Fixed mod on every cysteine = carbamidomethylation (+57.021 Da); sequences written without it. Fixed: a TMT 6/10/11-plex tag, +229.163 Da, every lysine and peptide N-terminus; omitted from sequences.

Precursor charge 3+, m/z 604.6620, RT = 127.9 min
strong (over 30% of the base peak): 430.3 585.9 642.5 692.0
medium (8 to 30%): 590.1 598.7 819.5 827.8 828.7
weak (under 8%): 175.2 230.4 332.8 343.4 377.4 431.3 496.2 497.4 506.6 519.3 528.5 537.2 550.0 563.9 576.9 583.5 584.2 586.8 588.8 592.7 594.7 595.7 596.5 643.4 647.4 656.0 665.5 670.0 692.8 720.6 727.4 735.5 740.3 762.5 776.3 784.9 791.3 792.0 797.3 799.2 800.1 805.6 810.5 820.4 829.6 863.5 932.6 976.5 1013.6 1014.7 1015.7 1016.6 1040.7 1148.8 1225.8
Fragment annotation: {"430.3": "y4", "642.5": "y6 +PD", "735.5": "y13^2+", "343.4": "b1 +L", "720.6": "b4 +YTL", "932.6": "b6 +VL", "585.9": "b8^2+ +TD(na)", "692.0": "b10^2+ +PD", "863.5": "y8-NH3", "819.5": "b13^2+ or b5", "598.7": "precursor-H2O^3+", "431.3": "y4 isotope", "643.4": "y6 isotope"}
Proposed sequence: LYTLVLTDPDAPSR, carrying a sodium ion in place of a proton (+21.982 Da) at an undetermined site
Estimated probability: 90%
Alternative assignments: none
Measured neutral mass: 1810.964 Da

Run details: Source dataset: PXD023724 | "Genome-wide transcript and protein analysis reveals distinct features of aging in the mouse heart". Sample species: Mus musculus. Recorded for this sample: strain: Diversity Outbred; material: heart; mixed in run: 10 mice of ages 6, 12 and 18 months, both sexes. Enzyme: trypsin. Instrument: Orbitrap Fusion (fragmentation by CID). MS2 resolution: low (0.5 m/z tolerance).